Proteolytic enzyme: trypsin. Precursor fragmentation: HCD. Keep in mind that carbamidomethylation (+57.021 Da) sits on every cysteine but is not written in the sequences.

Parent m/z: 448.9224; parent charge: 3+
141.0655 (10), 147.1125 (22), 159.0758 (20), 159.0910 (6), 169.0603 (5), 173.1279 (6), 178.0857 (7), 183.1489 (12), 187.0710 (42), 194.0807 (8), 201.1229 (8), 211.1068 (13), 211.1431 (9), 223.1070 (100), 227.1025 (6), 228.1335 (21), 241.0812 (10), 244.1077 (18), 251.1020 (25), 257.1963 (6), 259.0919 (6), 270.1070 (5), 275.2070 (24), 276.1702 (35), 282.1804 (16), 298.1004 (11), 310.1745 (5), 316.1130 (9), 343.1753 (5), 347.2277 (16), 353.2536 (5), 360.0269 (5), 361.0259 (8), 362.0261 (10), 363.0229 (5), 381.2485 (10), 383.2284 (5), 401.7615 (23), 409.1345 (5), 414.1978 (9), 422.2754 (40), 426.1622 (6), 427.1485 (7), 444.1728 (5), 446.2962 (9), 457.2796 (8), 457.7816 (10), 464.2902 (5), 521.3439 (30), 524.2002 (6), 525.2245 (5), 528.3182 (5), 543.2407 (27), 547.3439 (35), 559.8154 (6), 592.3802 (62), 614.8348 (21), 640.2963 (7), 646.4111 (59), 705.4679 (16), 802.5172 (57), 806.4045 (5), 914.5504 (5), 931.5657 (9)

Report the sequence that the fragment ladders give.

The 3+ precursor at m/z 448.9224 corresponds to a neutral mass of 1343.745 Da.

y series from the C-terminal end, starting value H2O + H+ (19.018):
y1 147.1125: +128.0947 = K
y2 275.2070: +128.0945 = K
y3 422.2754: +147.0684 = F
y4 521.3439: +99.0685 = V
y5 592.3802: +71.0363 = A
y6 705.4679: +113.0877 = L/I
y7 802.5172: +97.0493 = P
y8 931.5657: +129.0485 = E
Delta (MH+ - last y): 413.19 = residues not identified by this step

b ladder (N-terminus first), start = proton (1.007):
b2 228.1335: +227.1262 = possibly A + R, or L/I + N, or Q + V (order not shown)
b(n) 414.1978: +186.0643 = possibly W, or A + D, or E + G (order not shown)
b(n) 543.2407: +129.0429 = E
b(n) 640.2963: +97.0556 = P

Putting the steps together: {227.1262}{186.0643}EPLAVFKK. This is not a full sequence. Any L could be I.

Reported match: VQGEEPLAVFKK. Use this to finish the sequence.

227.1262: VQ, 227.127 by calculation
186.0643: GE, 186.064 by calculation
Whole peptide: calculated 1343.745 Da, measured 1343.745.

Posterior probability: 99%
Fragment matches: 147.1125 y1; 211.1068 b2-NH3; 228.1335 b2; 257.1963 y2-H2O; 275.2070 y2; 282.1804 internal PLA; 298.1004 internal GEE-H2O; 316.1130 internal GEE; 381.2485 internal PLAV; 401.7615 y7^2+; 414.1978 b4; 422.2754 y3; 444.1728 internal QGEE; 457.2796 y8-H2O^2+; 457.7816 y8-H2O^2+ M+1; 521.3439 y4; 525.2245 b5-H2O; 528.3182 internal PLAVF; 543.2407 b5; 592.3802 y5; 614.8348 y11-NH3^2+; 640.2963 b6; 705.4679 y6; 802.5172 y7; 806.4045 b8-H2O; 931.5657 y8
Looks chimeric with: SYVTVSLK, charge 2, m/z 448.76; its peaks: 251.1020 b2; 347.2277 y3; 446.2962 y4; 547.3439 y5; 646.4111 y6